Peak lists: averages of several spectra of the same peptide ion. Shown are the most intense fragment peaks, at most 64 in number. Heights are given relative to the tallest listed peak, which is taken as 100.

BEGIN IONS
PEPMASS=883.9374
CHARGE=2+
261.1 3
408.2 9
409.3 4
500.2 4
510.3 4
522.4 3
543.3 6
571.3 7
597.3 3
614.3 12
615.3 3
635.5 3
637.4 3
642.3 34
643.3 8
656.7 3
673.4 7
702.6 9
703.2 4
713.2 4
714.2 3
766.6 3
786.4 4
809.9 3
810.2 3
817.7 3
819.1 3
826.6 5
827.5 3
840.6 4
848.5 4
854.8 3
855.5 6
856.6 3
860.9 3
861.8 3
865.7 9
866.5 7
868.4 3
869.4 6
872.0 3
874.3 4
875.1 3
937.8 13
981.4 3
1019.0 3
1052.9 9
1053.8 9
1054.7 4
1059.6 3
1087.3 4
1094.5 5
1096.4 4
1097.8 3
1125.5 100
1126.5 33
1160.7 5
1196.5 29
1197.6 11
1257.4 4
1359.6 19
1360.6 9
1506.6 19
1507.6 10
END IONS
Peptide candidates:
* PYFYAPELLYYAEK (prob. 99%)
Mods: none
Chemical formula: C89H119N15O23
Bond coverage: 8 of 13
Protein match: Albumin (Alb, P02770)
Protein positions: 171-184
Species: Rattus norvegicus
Residues the ladder does not order: P1-Y2, P6-E7, Y11-K14
Peak annotations:
* 1125.5 = y9
* 642.3 = b5
* 1126.5 = y9 13C
* 1196.5 = y10
* 1359.6 = y11
* 1506.6 = y12
* 614.3 = a5
* 1197.6 = y10 13C
* 1507.6 = y12 13C
* 408.2 = b3
* 1360.6 = y11 13C
* 643.3 = b5 13C
* 571.3 = b4
* 673.4 = y5
* 543.3 = a4
* 1094.5 = b9
* 786.4 = y6
* 510.3 = y4
* 1257.4 = b10
* 409.3 = b3 13C
* 868.4 = b7
* 261.1 = b2
* 981.4 = b8

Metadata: Sampled organism(s): Rattus norvegicus. Ions fragmented via CID. MS2 resolution: low (0.5 m/z tolerance).